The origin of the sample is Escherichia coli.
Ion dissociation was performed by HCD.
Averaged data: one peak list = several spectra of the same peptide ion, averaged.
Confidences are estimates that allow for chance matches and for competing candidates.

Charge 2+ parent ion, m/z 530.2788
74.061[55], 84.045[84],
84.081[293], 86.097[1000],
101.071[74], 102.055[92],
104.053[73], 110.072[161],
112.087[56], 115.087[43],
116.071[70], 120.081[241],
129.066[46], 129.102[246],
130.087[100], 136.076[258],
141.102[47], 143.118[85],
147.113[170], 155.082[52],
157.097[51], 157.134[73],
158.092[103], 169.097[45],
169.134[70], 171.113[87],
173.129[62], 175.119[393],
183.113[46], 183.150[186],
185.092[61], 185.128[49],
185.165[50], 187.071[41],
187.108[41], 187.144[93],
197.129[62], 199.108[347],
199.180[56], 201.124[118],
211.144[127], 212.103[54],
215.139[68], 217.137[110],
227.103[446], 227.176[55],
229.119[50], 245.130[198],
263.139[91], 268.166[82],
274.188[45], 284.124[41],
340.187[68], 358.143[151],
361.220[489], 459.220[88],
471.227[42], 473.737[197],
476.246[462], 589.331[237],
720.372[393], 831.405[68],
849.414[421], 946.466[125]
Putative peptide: LPEMIN(+0.98)SVR (99%)
Modified residues: deamidation on N6 | Chemical formula: C45H78N12O15S | Theoretical neutral mass: 1058.5430 Da | Protein match: tRNA-2-methylthio-N(6)-dimethylallyladenosine synthase (miaB, P0AEI1) | Organism: Escherichia coli | Order not fixed by the main ion series: none
Annotated peaks:
ion	m/z
imm. E-H2O	84.045
imm. L/I	86.097
imm. E	102.055
imm. M	104.053
imm. R-NH3	112.087
y1-NH3	158.092
internal-SV-H2O	169.097
y1	175.119
a2	183.150
internal-SV	187.108
internal-PE-CO	199.108
internal-IN(+0.98)-CO	201.124
b2	211.144
internal-MI-CO	217.137
internal-PE	227.103
internal-IN(+0.98)	229.119
internal-MI	245.130
y2	274.188
b3	340.187
internal-PEM	358.143
y3	361.220
y4-NH3	459.220
b4	471.227
y8^2	473.737
y4	476.246
y5	589.331
y6	720.372
y7-H2O	831.405
y7	849.414
y8	946.466